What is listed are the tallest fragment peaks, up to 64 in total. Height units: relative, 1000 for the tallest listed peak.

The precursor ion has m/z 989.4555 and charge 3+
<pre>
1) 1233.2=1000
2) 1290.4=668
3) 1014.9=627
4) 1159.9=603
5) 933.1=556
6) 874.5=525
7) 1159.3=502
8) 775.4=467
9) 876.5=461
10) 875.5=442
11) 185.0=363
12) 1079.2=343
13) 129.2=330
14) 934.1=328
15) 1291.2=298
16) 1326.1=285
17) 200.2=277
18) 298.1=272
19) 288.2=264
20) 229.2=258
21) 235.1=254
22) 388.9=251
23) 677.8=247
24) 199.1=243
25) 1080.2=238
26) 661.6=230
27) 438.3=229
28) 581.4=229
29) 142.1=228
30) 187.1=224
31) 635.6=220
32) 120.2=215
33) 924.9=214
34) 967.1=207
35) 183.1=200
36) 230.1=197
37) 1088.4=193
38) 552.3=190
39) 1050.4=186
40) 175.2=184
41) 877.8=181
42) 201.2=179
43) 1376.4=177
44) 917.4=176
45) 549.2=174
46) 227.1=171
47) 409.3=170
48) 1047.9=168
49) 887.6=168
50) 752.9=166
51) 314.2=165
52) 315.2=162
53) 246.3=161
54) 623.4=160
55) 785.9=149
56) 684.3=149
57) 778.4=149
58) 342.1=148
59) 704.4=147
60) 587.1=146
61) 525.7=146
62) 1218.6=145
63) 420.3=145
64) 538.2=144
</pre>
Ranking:
1. LTTADFC(+57.02)EYLFQAEDRDDMLGWIR as its M+1 isotope, favoured
2. LTTADFC(+57.02)EYLFQ(+0.98)AEDRDDMLGWIR, outside chance
Measured neutral mass: 2965.345 Da (M+1 peak)
Interpreted peaks for the leading candidate:
| m/z | ion |
|---|---|
| 120.2 | immonium F |
| 175.2 | y1 |
| 187.1 | a2 |
| 288.2 | y2 |
| 298.1 | b3-18 |
| 581.4 | y9^2+ |
| 775.4 | y6 |
| 876.5 | y14^2+ |
| 933.1 | y15^2+ |
| 1014.9 | y16^2+ |
| 1079.2 | y17^2+ |
| 1159.3 | y18^2+ |
| 1290.4 | y20^2+ |
| 1376.4 | y22^2+ |

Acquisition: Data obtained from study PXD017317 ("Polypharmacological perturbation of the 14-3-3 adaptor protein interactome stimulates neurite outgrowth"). The material is from Rattus norvegicus. Conditions of this sample: material: cortical neuron lysate; time: 7 days in vitro; extract: GST-14-3-3 epsilon pull-down. Proteins were cut into peptides with trypsin. Which instrument? Orbitrap Fusion. Fragment masses are of low resolution, good to about 0.5 m/z.